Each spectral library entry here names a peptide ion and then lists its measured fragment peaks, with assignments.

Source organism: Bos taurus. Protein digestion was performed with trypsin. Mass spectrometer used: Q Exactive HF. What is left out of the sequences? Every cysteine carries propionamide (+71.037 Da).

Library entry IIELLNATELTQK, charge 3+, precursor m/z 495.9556
108.986 158
110.071 250
120.081 999
129.102 792 y1-H2O
130.087 298 y1-NH3
136.076 715
138.246 203
145.995 194
147.113 616 y1
157.133 355
175.119 394
199.180 785 a2
212.965 690
215.140 467
225.122 243
227.175 425 b2
235.144 306
243.134 409
258.143 234 y2-NH3
313.351 212
356.219 477 b3
376.218 230 y3
469.302 266 b4
478.202 232
489.300 305 y4
618.341 568 y5
719.382 324 y6
746.387 239
Reliability: 99%

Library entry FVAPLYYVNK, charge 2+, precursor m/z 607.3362
84.045 121
84.081 144 imm K-NH3
86.097 999 imm L/I
101.071 87
102.055 106
110.071 160
120.081 546 imm F
129.102 410 y1-H2O
130.086 84 y1-NH3
136.076 203 imm Y
141.102 136 internal AP-CO
147.113 184 y1
159.076 72
159.091 66
169.097 176 internal AP
171.113 122 internal VA
173.128 67
175.119 110
183.149 93 internal PL-CO
186.124 119
199.108 96
199.180 66
211.144 76 internal PL
219.149 555 a2
227.102 67
247.143 423 b2
249.123 83
277.118 84
279.132 152
283.177 166
448.747 179 y7^2
523.286 90 y4
537.270 78 internal PLYY
551.328 168
571.340 73
686.348 136 y5
858.504 133
859.513 308
896.477 186 y7
967.519 121 y8
Reliability: 99%

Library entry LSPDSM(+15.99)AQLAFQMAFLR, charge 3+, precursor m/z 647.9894
136.076 803
147.112 348
159.091 453
173.128 644 a2
175.119 999 y1
183.148 372
185.091 226 internal SP
185.164 197
187.089 242
199.108 203
199.179 484
201.123 691 b2
212.974 299
213.087 423 internal PD
227.102 291
260.143 347
276.133 242 internal FQ
288.203 289 y2
314.180 347
435.270 276 y3
444.280 196
506.308 554 y4
530.304 310
588.337 329
627.359 726
637.350 768 y5
646.247 396 internal PDSM(+15.99)AQ
751.414 301
765.407 702 y6
766.393 284
825.398 222
846.360 260 b8
878.466 311
879.471 637
912.475 954 y7
983.521 427 y8
1007.527 272
1076.611 211
1079.579 283 y9-NH3
1096.583 250
Reliability: 99%